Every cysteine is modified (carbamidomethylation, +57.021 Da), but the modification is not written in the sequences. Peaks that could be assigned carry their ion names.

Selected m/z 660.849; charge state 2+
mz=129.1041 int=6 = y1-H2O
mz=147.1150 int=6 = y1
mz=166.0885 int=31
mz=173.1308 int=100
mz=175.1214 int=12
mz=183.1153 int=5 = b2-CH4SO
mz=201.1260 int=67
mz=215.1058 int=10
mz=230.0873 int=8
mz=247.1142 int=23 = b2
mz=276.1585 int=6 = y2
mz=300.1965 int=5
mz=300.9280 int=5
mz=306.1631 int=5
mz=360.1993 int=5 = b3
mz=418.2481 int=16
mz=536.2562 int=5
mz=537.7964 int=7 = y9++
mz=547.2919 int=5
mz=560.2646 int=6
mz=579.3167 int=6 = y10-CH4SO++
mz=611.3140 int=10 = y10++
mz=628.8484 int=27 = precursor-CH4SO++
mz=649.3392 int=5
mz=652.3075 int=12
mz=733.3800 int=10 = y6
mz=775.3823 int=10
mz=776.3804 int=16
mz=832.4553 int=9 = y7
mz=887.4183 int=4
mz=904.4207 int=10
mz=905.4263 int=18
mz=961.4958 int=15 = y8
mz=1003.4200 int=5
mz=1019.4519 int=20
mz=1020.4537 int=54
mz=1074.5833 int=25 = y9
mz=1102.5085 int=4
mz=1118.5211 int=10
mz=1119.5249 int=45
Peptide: VM[Oxidation]IEVAKEEEK - secure
Modifications: oxidation on M2 | Formula: C56H97N13O21S | Backbone bonds with an ion: 7 of 10 | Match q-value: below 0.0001
Apparently also in the isolation window: SIVDENNEGSVR (2+, m/z 659.82): y1 at 175.1214, b2 at 201.1260, b3 at 300.1965, y4 at 418.2481, y5 at 547.2919, y7 at 775.3823, y8 at 904.4207, y9 at 1019.4519, y10 at 1118.5211

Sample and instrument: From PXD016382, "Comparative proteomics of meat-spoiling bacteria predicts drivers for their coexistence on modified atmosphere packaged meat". Conditions of this sample: material: bacterial cells; medium: meat simulation medium; time: exponential growth phase. For digestion, trypsin was used. Spectra from Q Exactive HF-X, fragmentation method HCD.